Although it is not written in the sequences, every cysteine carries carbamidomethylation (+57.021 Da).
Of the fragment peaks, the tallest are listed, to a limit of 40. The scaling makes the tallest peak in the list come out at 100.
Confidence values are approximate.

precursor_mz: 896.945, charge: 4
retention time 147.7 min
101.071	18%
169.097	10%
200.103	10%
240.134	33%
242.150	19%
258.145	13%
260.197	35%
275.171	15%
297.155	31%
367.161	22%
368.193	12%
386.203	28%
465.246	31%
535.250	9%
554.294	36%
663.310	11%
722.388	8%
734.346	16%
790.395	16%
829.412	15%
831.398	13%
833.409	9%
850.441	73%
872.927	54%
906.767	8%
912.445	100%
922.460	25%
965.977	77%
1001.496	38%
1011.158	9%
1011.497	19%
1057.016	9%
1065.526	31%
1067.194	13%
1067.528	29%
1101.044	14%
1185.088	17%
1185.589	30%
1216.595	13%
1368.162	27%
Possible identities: {"GSLQPAPAQPPGDPAAQASVSNGEDAGGGAGRELVDLK": "good, 90%"}
Mods: none | Elemental formula: C150H242N46O56 | Bond coverage: 14 of 37 | Protein: Ubiquitin domain-containing protein UBFD1 (UBFD1, O14562) | Location: 52-89 | Precursor neutral mass: 3583.751 Da | Order not shown by the fragments: G1-L3, P5-A6, P7-A8, P10-D13, P14-A15, N22-D36, L37-K38
Ions assigned: Q immonium 101.071, PA internal 169.097, AQ internal 200.103, b3-H2O 240.134, LQ internal 242.150, b3 258.145, y2 260.197, QPA internal 297.155, PPGD internal 367.161, b4-H2O 368.193, b4 386.203, b5-H2O 465.246, PPGDPA internal 535.250, b6 554.294, b8 722.388, y25^3+ 790.395, y17^2+ 829.412, b9-NH3 833.409, b9 850.441, y18^2+ 872.927, y29^3+ 912.445, y19^2+ 922.460, y20^2+ 965.977, y21^2+ 1001.496, y32^3+ 1011.158, y32^3+ isotope 1011.497, y22-NH3^2+ 1057.016, y22^2+ 1065.526, y34^3+ 1067.194, y34^3+ isotope 1067.528, y23^2+ 1101.044, y25^2+ 1185.088, y25^2+ isotope 1185.589, b13 1216.595, y29^2+ 1368.162

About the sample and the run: Sample origin: Homo sapiens. Sample details: material: cells; strain: 143B.TK- and its rho0 derivative (mixed); method: SILAC labelling, Q Exactive; silac mix: rho0 cells versus parental 143B.TK- cells. For digestion, trypsin was used. Precursors were fragmented using HCD.